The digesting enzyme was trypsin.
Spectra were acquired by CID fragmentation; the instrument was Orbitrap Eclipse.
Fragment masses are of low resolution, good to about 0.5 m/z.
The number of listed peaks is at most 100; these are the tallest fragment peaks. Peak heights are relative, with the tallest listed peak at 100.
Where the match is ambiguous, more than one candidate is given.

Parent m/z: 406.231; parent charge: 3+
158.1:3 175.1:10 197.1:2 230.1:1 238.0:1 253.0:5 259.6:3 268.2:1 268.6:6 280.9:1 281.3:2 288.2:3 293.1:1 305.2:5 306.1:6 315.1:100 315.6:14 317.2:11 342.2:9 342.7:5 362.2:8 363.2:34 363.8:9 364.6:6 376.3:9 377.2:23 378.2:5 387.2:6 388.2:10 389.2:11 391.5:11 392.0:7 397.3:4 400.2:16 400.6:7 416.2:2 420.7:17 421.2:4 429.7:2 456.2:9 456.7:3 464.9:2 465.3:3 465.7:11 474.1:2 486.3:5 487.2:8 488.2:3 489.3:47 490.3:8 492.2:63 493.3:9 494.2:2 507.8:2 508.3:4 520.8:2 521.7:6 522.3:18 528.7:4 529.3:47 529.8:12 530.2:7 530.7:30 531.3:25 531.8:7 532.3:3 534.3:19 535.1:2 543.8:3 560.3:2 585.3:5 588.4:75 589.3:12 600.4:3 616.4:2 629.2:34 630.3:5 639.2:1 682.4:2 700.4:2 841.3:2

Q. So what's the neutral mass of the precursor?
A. 1215.671 Da; that is (m/z − 1.00728) times 3.

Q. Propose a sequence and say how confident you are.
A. [TMTpro]-ALVHDAMR
Assignment confidence: secure

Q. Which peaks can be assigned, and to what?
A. 175.1 [y1] | 306.1 [y2] | 377.2 [y3] | 492.2 [y4] | 629.2 [y5] | 315.1 [y5^2] | 376.3 [b1] | 489.3 [b2] | 588.4 [b3] | 363.2 [b4^2] | 420.7 [b5^2] | 456.2 [b6^2] | 522.3 [b7^2] | 158.1 [y1-17] | 400.2 [prec-18^3] | 378.2 [y3 isotope] | 490.3 [b2 isotope] | 493.3 [y4 isotope] | 589.3 [b3 isotope] | 630.3 [y5 isotope]

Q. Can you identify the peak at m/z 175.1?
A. m/z 175.1 is labelled y1, which refers to the last residue (R), charge 1+.

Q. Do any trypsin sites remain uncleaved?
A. Missed cleavages: none.

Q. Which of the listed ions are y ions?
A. y1, y2, y3, y4 and y5.

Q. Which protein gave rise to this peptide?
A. SDR family NAD(P)-dependent oxidoreductase (J4032_20790, A0ABY3WVD3), residues 202 to 209; it is shared, with other genes numbering 1.